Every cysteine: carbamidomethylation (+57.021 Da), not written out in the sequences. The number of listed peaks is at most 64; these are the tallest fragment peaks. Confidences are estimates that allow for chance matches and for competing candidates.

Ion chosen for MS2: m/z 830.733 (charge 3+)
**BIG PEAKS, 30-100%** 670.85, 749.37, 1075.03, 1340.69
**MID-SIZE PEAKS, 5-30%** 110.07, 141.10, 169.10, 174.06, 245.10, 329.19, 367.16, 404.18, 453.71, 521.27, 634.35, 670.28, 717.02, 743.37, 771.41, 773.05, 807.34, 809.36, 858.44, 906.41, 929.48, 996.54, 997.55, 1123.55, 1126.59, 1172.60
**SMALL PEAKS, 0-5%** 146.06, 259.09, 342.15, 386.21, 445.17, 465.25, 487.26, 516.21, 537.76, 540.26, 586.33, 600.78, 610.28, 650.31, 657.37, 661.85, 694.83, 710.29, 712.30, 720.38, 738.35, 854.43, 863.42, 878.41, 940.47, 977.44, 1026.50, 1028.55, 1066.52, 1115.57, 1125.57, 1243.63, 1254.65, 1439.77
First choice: (ac)-MAPPGDTAMHVPAGSVASHLGTTSR
ID confidence: near certain
Formula: C104H168N32O35S2
Matched intensity: 67%
Cleavages seen: 18 of 24
Protein's organism: Homo sapiens
Ion assignments:
749.37: y23^3+
1340.69: y14
670.85: y14^2+
1075.03: y22^2+
1123.55: y23^2+
174.06: b1
929.48: y9
521.27: y5
773.05: y24^3+
858.44: y8
634.35: y6
245.10: b2
717.02: y22^3+
771.41: y7
110.07: immonium H
141.10: AP-CO internal
367.16: PPGD internal
169.10: AP internal
1172.60: y12
720.38: y15^2+
146.06: a1
940.47: y19^2+
1026.50: y21^2+
342.15: b3
1115.57: y11
1439.77: y15
386.21: y7^2+
1066.52: y22-NH3^2+
1243.63: y13
661.85: y14-H2O^2+
1028.55: y10
712.30: b7
854.43: y17^2+

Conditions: Source organism: Homo sapiens. Fragmentation was carried out by HCD.